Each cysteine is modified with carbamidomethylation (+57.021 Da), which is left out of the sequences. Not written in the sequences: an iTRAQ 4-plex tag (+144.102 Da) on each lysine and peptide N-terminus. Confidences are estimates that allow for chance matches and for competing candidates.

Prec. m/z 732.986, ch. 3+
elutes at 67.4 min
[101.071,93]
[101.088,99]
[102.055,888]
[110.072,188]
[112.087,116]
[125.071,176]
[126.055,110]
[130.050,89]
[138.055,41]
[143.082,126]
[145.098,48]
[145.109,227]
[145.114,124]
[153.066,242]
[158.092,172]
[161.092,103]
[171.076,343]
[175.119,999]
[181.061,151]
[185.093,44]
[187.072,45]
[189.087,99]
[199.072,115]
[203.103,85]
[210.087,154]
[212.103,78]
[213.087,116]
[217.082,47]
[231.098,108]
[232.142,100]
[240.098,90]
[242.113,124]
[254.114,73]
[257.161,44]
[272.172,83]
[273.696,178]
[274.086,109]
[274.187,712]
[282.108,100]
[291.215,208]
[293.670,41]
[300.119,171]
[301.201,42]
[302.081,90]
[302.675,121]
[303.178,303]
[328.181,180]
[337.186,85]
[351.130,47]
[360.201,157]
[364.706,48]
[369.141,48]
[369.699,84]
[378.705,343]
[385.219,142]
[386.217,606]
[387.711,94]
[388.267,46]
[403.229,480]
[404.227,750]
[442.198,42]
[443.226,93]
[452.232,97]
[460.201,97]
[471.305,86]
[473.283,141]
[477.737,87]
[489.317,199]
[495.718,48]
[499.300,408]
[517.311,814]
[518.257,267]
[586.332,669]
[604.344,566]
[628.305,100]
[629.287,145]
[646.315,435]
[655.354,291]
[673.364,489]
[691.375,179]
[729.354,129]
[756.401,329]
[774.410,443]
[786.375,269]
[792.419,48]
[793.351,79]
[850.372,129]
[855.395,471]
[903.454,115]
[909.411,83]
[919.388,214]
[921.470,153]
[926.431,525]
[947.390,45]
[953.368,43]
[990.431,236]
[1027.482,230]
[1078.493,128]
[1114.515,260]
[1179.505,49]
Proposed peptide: SATLSSTESTAS(+79.97)GM(+15.99)QDEVR
Certainty: 95%
Modifications: phosphorylation on S12 and oxidation on M14
Chemical formula: C80[13C]3H142N24[15N]O40PS
Intensity explained: 64%
Protein match: A-kinase anchor protein 12 (Akap12, Q9WTQ5)
Protein's organism: Mus musculus
Explained peaks: 101.071 = immonium Q | 102.055 = immonium E | 112.087 = immonium R-NH3 | 145.109 = whole tag | 158.092 = y1-NH3 | 161.092 = internal ST-CO | 171.076 = internal ST-H2O | 175.119 = y1 | 189.087 = internal ST | 199.072 = internal ES-H2O | 203.103 = internal TE-CO | 213.087 = internal TE-H2O | 217.082 = internal ES | 231.098 = internal TE | 232.142 = b1 | 257.161 = y2-NH3 | 274.187 = y2 | 303.178 = b2 | 385.219 = y3-H2O | 386.217 = b3-H2O | 403.229 = y3 | 404.227 = b3 | 460.201 = y8-H3PO4 2+ | 489.317 = a4 | 495.718 = y9-H3PO4 2+ | 499.300 = b4-H2O | 517.311 = b4 | 518.257 = y4 | 586.332 = b5-H2O | 604.344 = b5 | 628.305 = y5-H2O | 629.287 = y5-NH3 | 646.315 = y5 | 673.364 = b6-H2O | 691.375 = b6 | 729.354 = y6-CH4SO | 774.410 = b7-H2O | 786.375 = y7-CH4SO | 792.419 = b7 | 793.351 = y6 | 850.372 = y7 | 903.454 = b8-H2O | 919.388 = y8-H3PO4 | 921.470 = b8 | 953.368 = y8-CH4SO | 990.431 = y9-H3PO4

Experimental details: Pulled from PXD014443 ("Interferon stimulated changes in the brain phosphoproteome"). Species: Mus musculus. Urea/thiourea lysis, reduction/alkylation, trypsin digestion, 4-plex iTRAQ labelling, phosphopeptide enrichment into single, multi and non-phosphorylated pools, offline HILIC fractionation (10 fractions), DDA on Q Exactive Plus. Recorded for this sample: material: primary astrocytes; extract: singly phosphorylated peptides; fraction: 2. The enzyme used for digestion was trypsin.